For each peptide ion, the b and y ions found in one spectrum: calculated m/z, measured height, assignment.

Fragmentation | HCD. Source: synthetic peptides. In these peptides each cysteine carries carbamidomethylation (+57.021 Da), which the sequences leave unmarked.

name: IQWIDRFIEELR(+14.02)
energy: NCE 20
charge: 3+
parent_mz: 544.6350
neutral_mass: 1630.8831
Mz: [242.150, 302.219, 428.229, 480.259, 488.782, 536.801, 546.296, 560.304, 602.838, 695.878, 759.907]
rel: [220, 10, 10, 10, 20, 10, 40, 40, 100, 999, 100]
label: ["b2+", "y2+", "b3+", "b7++", "y7++", "b8++", "y8++", "y4+", "y9++", "y10++", "y11++"]

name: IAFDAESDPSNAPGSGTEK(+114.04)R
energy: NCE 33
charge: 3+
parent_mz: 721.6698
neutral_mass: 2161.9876
Mz: [175.119, 185.128, 332.197, 417.257, 447.224, 473.241, 508.760, 518.261, 546.299, 647.347, 657.823, 704.369, 734.336, 791.401, 848.422, 849.362, 945.475, 1016.512, 1033.447, 1130.555, 1147.490, 1217.587, 1218.527, 1314.640, 1516.699]
rel: [30, 160, 20, 80, 40, 410, 40, 20, 20, 40, 120, 110, 10, 110, 250, 110, 999, 110, 20, 50, 10, 30, 30, 100, 10]
label: ["y1+", "b2+", "b3+", "y2+", "b4+", "y8++", "y9++", "b5+", "y3+", "y4+", "y12++", "y5+", "b7+", "y6+", "y7+", "b8+", "y8+", "y9+", "b10+", "y10+", "b11+", "y11+", "b12+", "y12+", "y14+"]

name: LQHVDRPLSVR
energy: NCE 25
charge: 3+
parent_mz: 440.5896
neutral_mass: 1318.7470
Mz: [175.119, 242.150, 364.232, 375.206, 379.209, 421.746, 471.280, 539.809, 571.356, 603.839]
rel: [30, 89, 45, 15, 30, 60, 179, 999, 30, 104]
label: ["y1+", "b2+", "y6++", "b6++", "b3+", "y7++", "y8++", "y9++", "y5+", "y10++"]

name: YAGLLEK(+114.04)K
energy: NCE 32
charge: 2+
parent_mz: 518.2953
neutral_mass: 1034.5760
Mz: [147.113, 235.108, 292.129, 316.192, 372.734, 389.251, 401.245, 405.213, 436.764, 518.297, 631.377, 744.461, 801.483, 872.520]
rel: [40, 440, 380, 20, 20, 330, 20, 50, 30, 350, 559, 160, 999, 410]
label: ["y1+", "b2+", "b3+", "y4++", "y5++", "y2+", "y6++", "b4+", "y7++", "b5+", "y4+", "y5+", "y6+", "y7+"]

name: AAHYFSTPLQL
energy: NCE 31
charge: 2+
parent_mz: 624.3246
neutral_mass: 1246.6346
Mz: [132.102, 143.081, 260.160, 280.140, 373.245, 389.680, 438.206, 443.204, 470.297, 494.748, 558.777, 571.345, 590.272, 677.304, 778.352, 875.405, 988.489, 1116.547]
rel: [143, 39, 688, 454, 52, 78, 441, 558, 441, 91, 26, 39, 688, 272, 999, 65, 700, 65]
label: ["y1+", "b2+", "y2+", "b3+", "y3+", "b7++", "b8++", "b4+", "y4+", "b9++", "b10++", "y5+", "b5+", "b6+", "b7+", "b8+", "b9+", "b10+"]

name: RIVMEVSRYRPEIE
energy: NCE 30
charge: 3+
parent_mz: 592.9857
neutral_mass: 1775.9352
Mz: [148.060, 574.807, 629.344]
rel: [500, 999, 500]
label: ["y1+", "y9++", "b5+"]

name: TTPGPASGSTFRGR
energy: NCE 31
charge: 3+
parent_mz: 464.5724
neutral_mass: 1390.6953
Mz: [203.103, 232.140, 390.709, 434.225, 469.744, 518.270, 546.781, 595.307]
rel: [120, 10, 20, 100, 110, 430, 709, 999]
label: ["b2+", "y2+", "y7++", "y8++", "y9++", "y10++", "y11++", "y12++"]

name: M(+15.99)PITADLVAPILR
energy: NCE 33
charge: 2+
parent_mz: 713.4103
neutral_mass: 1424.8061
Mz: [175.119, 245.095, 288.203, 358.180, 459.227, 498.340, 530.264, 569.377, 639.893, 645.291, 668.445, 758.375, 781.529, 857.444, 896.556, 967.594, 1068.641, 1181.725, 1278.778]
rel: [110, 290, 20, 450, 90, 240, 20, 410, 50, 50, 400, 20, 350, 10, 420, 470, 999, 190, 80]
label: ["y1+", "b2+", "y2+", "b3+", "b4+", "y4+", "b5+", "y5+", "y12++", "b6+", "y6+", "b7+", "y7+", "b8+", "y8+", "y9+", "y10+", "y11+", "y12+"]

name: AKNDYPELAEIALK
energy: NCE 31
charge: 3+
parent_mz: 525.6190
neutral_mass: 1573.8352
Mz: [147.113, 200.139, 260.197, 296.640, 322.703, 331.234, 345.166, 379.245, 409.688, 429.209, 444.318, 466.230, 492.292, 501.748, 573.361, 592.273, 644.398, 689.325, 752.406, 757.482, 818.368, 886.524, 931.452, 983.577, 1002.489, 1131.532]
rel: [150, 50, 180, 30, 30, 200, 180, 60, 90, 140, 270, 50, 270, 10, 410, 579, 999, 30, 20, 589, 480, 180, 70, 90, 20, 20]
label: ["y1+", "b2+", "y2+", "b5++", "y6++", "y3+", "b6++", "y7++", "b7++", "b4+", "y4+", "b8++", "y9++", "b9++", "y5+", "b5+", "y6+", "b6+", "y13++", "y7+", "b7+", "y8+", "b8+", "y9+", "b9+", "b10+"]

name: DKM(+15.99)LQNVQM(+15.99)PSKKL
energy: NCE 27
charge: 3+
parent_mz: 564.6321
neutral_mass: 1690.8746
Mz: [132.102, 244.129, 260.197, 286.692, 360.210, 373.679, 388.292, 391.165, 423.213, 424.239, 473.773, 475.324, 487.242, 504.249, 530.795, 560.760, 572.377, 594.824, 632.307, 651.366, 716.850, 719.412, 724.884, 746.350, 780.897, 845.419, 847.471, 973.477]
rel: [107, 285, 143, 178, 143, 214, 71, 71, 285, 143, 143, 36, 214, 178, 178, 321, 999, 107, 178, 321, 36, 357, 571, 321, 143, 178, 250, 71]
label: ["y1+", "b2+", "y2+", "y5++", "y6++", "b6++", "y3+", "b3+", "b7++", "y7++", "y8++", "y4+", "b8++", "b4+", "y9++", "b9++", "y5+", "y10++", "b5+", "y11++", "b12++", "y6+", "y12++", "b6+", "b13++", "b7+", "y7+", "b8+"]